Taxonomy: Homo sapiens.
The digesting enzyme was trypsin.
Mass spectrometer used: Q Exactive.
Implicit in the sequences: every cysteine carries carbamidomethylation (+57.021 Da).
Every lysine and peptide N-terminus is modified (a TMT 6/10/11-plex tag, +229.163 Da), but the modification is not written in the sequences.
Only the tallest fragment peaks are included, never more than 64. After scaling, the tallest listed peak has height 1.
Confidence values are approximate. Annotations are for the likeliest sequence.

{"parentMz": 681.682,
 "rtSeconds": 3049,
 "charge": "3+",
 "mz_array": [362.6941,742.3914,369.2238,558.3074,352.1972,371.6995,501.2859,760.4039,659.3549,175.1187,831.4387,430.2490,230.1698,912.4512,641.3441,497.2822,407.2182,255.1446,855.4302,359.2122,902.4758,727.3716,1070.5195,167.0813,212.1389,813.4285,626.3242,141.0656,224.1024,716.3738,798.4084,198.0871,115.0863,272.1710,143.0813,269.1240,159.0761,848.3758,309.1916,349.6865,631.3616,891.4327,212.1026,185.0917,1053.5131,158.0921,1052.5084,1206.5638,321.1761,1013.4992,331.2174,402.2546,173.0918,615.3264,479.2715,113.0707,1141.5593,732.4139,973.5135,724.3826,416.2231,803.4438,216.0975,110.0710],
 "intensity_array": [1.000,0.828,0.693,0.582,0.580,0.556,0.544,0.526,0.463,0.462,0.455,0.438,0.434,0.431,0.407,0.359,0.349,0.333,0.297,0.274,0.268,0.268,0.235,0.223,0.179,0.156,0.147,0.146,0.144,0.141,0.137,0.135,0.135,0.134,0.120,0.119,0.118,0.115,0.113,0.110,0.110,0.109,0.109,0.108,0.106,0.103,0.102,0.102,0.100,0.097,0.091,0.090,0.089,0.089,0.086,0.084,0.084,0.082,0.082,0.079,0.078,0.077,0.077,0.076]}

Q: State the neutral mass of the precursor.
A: The neutral mass is 2042.024 Da, from (m/z − 1.00728) × 3.

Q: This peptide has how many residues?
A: 20 residues.

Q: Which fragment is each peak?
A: 175.1187 y1 +R, 272.1710 y2 +P, 369.2238 y3 +P, 497.2822 y4 +Q, 626.3242 y5 +E, 727.3716 y6 +T, 798.4084 y7 +A, 855.4302 y8 +G, 912.4512 y9 +G, 1013.4992 y10 +T, 1070.5195 y11 +G, 1141.5593 y12 +A, 359.2122 b1 +E, 430.2490 b2 +A, 501.2859 b3 +A, 558.3074 b4 +G, 659.3549 b5 +T, 760.4039 b6 +T, 831.4387 b7 +A, 902.4758 b8 +A, 973.5135 b9 +A, 158.0921 y1-17, 255.1446 y2-17, 352.1972 y3-17, 479.2715 y4-18, 1052.5084 y11-18, 641.3441 b5-18, 742.3914 b6-18, 813.4285 b7-18, 331.2174 a1, 402.2546 a2, 631.3616 a5, 803.4438 a7, 115.0863 internal-AA-28, 141.0656 internal-GT-18, 143.0813 internal-AA, 159.0761 internal-GT, 173.0918 internal-TA, 198.0871 internal-GTG-18, 216.0975 internal-GTG, 230.1698 tag ion, 1053.5131 y11-18 isotope

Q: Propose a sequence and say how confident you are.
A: EAAGTTAAAGTGGATEQPPR
Estimated confidence: 0.99

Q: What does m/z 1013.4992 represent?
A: That's y10 at m/z 1013.4992, in other words the last 10 residues (TGGATEQPPR), charge 1+.